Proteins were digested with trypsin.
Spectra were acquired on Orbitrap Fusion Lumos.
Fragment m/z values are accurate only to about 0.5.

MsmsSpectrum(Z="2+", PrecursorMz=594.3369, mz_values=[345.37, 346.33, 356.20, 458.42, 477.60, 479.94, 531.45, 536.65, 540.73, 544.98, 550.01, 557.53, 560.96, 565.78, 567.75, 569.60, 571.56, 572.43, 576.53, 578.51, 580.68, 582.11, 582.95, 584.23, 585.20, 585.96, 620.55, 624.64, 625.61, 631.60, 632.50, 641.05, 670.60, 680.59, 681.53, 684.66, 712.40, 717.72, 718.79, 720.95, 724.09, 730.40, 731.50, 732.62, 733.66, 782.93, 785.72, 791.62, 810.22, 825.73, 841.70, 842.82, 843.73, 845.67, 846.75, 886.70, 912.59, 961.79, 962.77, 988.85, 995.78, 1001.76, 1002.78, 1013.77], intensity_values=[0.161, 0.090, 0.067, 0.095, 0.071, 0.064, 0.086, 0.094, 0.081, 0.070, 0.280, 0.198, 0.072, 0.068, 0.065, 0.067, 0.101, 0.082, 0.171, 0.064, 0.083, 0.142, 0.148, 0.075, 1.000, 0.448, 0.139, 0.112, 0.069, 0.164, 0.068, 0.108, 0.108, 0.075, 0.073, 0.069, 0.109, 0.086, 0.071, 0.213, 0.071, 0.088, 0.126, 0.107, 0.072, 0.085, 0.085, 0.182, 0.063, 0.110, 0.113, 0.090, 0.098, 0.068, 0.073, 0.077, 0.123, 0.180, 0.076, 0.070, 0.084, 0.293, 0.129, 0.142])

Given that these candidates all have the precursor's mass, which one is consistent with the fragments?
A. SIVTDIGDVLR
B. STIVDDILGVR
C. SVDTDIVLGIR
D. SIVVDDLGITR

SVDTDIVLGIR, candidate C. The b and y ion matches total 1 for A, 4 for B, 11 for C and 2 for D.

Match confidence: 99%
Fragment annotation:
345.37	y3
458.42	y4
557.53	y5
585.20	parent-H2O++
670.60	y6
712.40	b7-H2O
785.72	y7
843.73	b8
886.70	y8
995.78	b10-H2O
1001.76	y9
1002.78	y9 13C
1013.77	b10